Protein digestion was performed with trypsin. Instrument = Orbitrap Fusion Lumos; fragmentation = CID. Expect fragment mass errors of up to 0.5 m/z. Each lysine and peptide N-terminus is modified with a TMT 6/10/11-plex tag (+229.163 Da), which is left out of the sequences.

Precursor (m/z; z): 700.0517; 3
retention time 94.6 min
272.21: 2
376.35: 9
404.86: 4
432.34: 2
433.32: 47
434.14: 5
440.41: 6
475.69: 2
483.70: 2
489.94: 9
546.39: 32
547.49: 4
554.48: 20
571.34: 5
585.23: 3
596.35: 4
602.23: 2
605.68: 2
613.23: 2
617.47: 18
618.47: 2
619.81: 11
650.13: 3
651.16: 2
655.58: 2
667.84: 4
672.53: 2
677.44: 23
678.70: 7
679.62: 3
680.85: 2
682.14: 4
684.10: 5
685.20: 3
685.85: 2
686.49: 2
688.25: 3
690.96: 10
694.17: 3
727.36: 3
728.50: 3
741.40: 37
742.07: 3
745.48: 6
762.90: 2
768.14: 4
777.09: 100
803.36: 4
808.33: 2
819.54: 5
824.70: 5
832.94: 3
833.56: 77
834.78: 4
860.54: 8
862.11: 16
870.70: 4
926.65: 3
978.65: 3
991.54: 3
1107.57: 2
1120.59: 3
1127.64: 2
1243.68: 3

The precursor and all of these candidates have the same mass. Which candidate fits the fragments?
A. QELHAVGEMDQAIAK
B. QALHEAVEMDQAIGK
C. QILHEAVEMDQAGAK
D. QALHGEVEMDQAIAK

Best fit: B
Series b and y, matched ions: 8 for A, 23 for B, 4 for C and 9 for D.

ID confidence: firm, 99%
Annotation: {"376.35": "y1", "404.86": "b5²⁺", "433.32": "y2", "434.14": "y2 iso1", "440.41": "b6²⁺", "489.94": "b7²⁺", "546.39": "y3", "547.49": "y3 iso1", "554.48": "b8²⁺", "617.47": "y4", "618.47": "y4 iso1", "619.81": "b9²⁺", "677.44": "b10²⁺", "728.50": "y5-NH3", "741.40": "b11²⁺", "745.48": "y5", "777.09": "b12²⁺", "833.56": "b13²⁺", "860.54": "y6", "862.11": "b14²⁺ or y14-H2O²⁺", "978.65": "b7", "991.54": "y7", "1107.57": "b8", "1120.59": "y8"}